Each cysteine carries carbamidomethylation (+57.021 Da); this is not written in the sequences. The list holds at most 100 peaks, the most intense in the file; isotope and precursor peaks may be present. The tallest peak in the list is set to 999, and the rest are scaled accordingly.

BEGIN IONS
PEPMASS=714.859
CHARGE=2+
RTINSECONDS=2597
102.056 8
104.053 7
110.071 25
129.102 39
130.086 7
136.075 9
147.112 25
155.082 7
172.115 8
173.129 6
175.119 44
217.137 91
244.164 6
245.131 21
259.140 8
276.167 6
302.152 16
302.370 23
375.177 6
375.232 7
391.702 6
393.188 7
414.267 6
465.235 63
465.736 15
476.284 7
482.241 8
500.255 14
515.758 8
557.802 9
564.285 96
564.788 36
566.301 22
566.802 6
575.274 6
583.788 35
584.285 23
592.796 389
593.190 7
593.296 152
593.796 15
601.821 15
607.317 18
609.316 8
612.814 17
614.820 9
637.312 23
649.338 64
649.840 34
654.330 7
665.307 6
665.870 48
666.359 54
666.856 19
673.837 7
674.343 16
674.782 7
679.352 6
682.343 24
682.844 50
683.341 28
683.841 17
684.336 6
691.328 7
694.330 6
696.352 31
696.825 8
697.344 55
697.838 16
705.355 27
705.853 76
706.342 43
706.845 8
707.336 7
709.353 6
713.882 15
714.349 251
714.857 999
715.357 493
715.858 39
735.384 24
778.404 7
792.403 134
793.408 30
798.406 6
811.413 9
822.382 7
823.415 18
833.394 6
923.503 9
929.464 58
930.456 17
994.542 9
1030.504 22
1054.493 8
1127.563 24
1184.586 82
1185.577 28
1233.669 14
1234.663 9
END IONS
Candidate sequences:
* MIGPTHGQMTVTR (prob. 99%)
Modifications: none | Calculated mass: 1427.7013 Da | Share of listed intensity explained: 75% | Bond coverage: 12 of 12 | Neutral mass: 1427.703 Da | Order not fixed by the main ion series: none
Fragment ions: 104.053 (immonium M); 110.071 (immonium H); 155.082 (int GP); 175.119 (y1); 217.137 (a2); 245.131 (b2); 259.140 (y2-NH3); 276.167 (y2); 302.152 (b3); 375.232 (y3); 393.188 (int GPTH); 465.235 (y8^2); 465.736 (y8^2 iso1); 476.284 (y4); 482.241 (b5-H2O); 500.255 (b5); 515.758 (y9^2); 564.285 (y10^2); 564.788 (y10^2 iso1); 583.788 (y11-H2O^2); 584.285 (y11-H2O^2 iso1); 592.796 (y11^2); 593.296 (y11^2 iso1); 593.796 (y11^2 iso2); 607.317 (y5); 609.316 (a6); 637.312 (b6); 649.338 (y12^2); 649.840 (y12^2 iso1); 694.330 (b7); 705.853 (parent-H2O^2); 706.342 (parent-NH3^2); 706.845 (parent-NH3^2 iso1); 714.857 (parent^2); 715.357 (parent^2 iso1); 715.858 (parent^2 iso2); 735.384 (y6); 792.403 (y7); 793.408 (y7 iso1); 822.382 (b8); 929.464 (y8); 1030.504 (y9); 1054.493 (b10); 1127.563 (y10); 1184.586 (y11)

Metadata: Origin (species): Homo sapiens. Sample conditions: material: cultured breast cancer cells. The proteins had been digested by trypsin. Precursors were fragmented using HCD.